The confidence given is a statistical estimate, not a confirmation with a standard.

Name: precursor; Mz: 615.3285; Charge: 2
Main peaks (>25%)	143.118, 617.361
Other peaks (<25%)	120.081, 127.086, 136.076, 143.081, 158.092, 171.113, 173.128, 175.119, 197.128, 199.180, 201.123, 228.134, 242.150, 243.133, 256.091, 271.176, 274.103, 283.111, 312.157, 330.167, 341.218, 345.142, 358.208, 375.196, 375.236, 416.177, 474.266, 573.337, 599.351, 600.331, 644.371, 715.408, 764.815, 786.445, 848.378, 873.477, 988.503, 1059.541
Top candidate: AVADSAAAVVAER
P(correct): 99%
Could also be: none
Modifications: none | Monoisotopic mass: 1228.6412 Da | Matched intensity: 49% | Backbone bonds with an ion: 10 of 12 | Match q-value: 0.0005 | Source protein: Dynamin N-terminal domain-containing protein (PTSG_08093, F2UHZ3) | Protein positions: 622-634 | Protein's organism: Salpingoeca rosetta | Neutral mass: 1228.642 Da | Order not shown by the fragments: A1-V2, A11-E12
Peaks accounted for: internal-AA (143.08); a2 (143.12); y1-NH3 (158.09); b2 (171.11); y1 (175.12); b3 (242.15); internal-ADS-H2O (256.09); internal-ADS (274.10); internal-AAVV (341.22); internal-ADSA (345.14); y7++ (358.21); y3 (375.20); y4 (474.27); y5 (573.34); y6 (644.37); y7 (715.41); y8 (786.45); y9 (873.48); y10 (988.50); y11 (1059.54)

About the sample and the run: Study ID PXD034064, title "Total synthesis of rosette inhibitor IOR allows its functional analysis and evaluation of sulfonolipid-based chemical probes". Digestion of the proteins employed trypsin.